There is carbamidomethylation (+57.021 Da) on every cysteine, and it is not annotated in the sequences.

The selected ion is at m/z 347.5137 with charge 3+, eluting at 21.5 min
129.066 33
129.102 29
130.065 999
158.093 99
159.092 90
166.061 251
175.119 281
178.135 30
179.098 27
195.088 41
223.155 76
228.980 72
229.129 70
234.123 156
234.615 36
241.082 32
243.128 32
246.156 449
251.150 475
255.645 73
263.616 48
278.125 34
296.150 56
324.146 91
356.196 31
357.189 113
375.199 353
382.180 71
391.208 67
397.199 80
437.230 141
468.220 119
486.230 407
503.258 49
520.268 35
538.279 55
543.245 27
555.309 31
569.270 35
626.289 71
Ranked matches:
1. IHWTQEAR	0.99
PTMs: none
Formula: C46H69N15O13
Bond coverage: 6 of 7
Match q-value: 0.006
Identified fragments: 175.119 = y1 +R; 246.156 = y2 +A; 375.199 = y3 +E; 503.258 = y4 +Q; 251.150 = b2 +IH; 437.230 = b3 +W; 538.279 = b4 +T; 158.093 = y1-NH3; 229.129 = y2-NH3; 357.189 = y3-H2O; 179.098 = y3-H2O²⁺; 486.230 = y4-NH3; 243.128 = y4-H2O²⁺; 520.268 = b4-H2O; 223.155 = a2; 296.150 = internal HW-CO; 324.146 = internal HW; 159.092 = immonium W

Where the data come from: Recorded for this sample: organism: Metallosphaera javensis; material: whole cells; treatment: none (host monoculture). Enzymatic digestion was performed using trypsin. Acquired on Orbitrap Exploris 480 with HCD.